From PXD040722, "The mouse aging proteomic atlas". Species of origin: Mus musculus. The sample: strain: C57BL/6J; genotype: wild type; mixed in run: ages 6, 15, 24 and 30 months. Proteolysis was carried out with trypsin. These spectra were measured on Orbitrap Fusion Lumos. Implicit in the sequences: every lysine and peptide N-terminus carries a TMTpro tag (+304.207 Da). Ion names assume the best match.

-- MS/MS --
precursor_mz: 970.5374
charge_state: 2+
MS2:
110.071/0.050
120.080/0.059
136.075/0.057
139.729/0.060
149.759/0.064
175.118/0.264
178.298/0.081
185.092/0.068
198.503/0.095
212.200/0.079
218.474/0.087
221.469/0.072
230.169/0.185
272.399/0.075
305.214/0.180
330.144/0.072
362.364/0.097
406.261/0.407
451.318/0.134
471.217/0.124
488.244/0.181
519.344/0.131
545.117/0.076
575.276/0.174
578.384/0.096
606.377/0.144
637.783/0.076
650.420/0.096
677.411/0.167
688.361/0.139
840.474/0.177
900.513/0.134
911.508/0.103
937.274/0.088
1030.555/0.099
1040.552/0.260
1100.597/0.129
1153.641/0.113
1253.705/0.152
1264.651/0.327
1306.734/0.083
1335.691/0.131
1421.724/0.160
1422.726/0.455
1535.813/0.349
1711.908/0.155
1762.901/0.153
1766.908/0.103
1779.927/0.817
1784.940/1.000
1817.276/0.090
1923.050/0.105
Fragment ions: 175.118 = y1, 488.244 = y4, 575.276 = y5, 688.361 = y6, 900.513 = y8, 1100.597 = y10, 1421.724 = y13, 406.261 = b1, 519.344 = b2, 606.377 = b3, 677.411 = b4, 840.474 = b5, 911.508 = b6, 1040.552 = b7, 1153.641 = b8, 471.217 = y4-NH3, 578.384 = a3, 136.075 = Imm-Y, 305.214 = whole tag
Suggested sequence: TISAYAELVISPSER (almost certain)
PTMs: only the fixed ones
Molecular formula: C80[13C]7H143N19[15N]2O28
Calculated monoisotopic mass: 1939.0587 Da
Share of listed intensity explained: 36%
Cleavages seen: 12 of 14
Protein match: Titin (Ttn, A2ASS6)
Taxon: Mus musculus
Order not shown by the fragments: P12-E14